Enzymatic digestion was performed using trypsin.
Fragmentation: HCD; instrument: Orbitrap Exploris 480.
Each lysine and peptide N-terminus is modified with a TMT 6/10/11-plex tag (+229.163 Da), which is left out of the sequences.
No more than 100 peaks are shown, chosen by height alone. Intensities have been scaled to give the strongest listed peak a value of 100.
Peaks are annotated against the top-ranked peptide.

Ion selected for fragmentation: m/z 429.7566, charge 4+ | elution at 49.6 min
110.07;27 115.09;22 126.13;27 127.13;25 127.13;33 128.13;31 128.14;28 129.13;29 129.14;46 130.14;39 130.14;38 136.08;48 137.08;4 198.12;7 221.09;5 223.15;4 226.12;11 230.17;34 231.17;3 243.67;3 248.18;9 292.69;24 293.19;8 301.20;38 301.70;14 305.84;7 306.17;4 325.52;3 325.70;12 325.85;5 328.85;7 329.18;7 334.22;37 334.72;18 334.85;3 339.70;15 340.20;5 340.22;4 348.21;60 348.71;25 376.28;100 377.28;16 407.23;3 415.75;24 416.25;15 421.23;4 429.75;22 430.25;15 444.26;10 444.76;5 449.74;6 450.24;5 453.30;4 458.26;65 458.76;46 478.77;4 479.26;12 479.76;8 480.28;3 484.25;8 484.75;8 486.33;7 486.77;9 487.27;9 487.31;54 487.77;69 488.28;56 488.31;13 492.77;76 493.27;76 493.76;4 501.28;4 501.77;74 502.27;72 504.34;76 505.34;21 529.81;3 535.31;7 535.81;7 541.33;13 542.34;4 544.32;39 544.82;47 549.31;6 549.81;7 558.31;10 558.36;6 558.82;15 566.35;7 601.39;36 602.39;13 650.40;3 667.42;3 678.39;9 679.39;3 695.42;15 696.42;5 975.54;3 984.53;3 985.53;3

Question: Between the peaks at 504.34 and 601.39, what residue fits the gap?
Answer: For a gap of 97.05, the match is proline (P), with residue mass 97.05.

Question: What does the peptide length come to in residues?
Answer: 11 residues long.

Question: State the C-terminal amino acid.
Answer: Residue: lysine (K).

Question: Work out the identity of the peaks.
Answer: y1 +K at 376.28; y2 +Q at 504.34; y3 +P at 601.39; y3++ at 301.20; b3 +RTA at 558.36; b4 +H at 695.42; b4++ at 348.21; b6++ +YG at 458.26; b6+++ at 305.84; b7++ +S at 501.77; b7+++ at 334.85; b8++ +L at 558.31; y2-H2O at 486.33; y2-NH3 at 487.31; y3-NH3++ at 292.69; b3-NH3 at 541.33; b4-NH3 at 678.39; b4-NH3++ at 339.70; b5-NH3++ at 421.23; b6-NH3++ at 449.74; b7-H2O at 984.53; b7-H2O++ at 492.77; b8-H2O++ at 549.31; a4 at 667.42; int(PQ-CO) at 198.12; int(YG) at 221.09; int(PQ) at 226.12; imm H at 110.07; imm Y at 136.08; cleaved tag at 230.17; reporter ion at 126.13; reporter ion at 127.13; reporter ion at 127.13; reporter ion at 128.13; reporter ion at 128.14; reporter ion at 129.13; reporter ion at 129.14; reporter ion at 130.14; reporter ion at 130.14; imm Y isotope at 137.08; cleaved tag isotope at 231.17; y3-NH3++ isotope at 293.19; y3++ isotope at 301.70; b6+++ isotope at 306.17; b4-NH3++ isotope at 340.20; b4++ isotope at 348.71; y1 isotope at 377.28; b6-NH3++ isotope at 450.24; b6++ isotope at 458.76; y2-NH3 isotope at 488.31; b7-H2O++ isotope at 493.27; b7++ isotope at 502.27; y2 isotope at 505.34; b3-NH3 isotope at 542.34; b8-H2O++ isotope at 549.81; y3 isotope at 602.39; b4-NH3 isotope at 679.39; b4 isotope at 696.42; b7-H2O isotope at 985.53

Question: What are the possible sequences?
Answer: RTAHYGSLPQK (99%)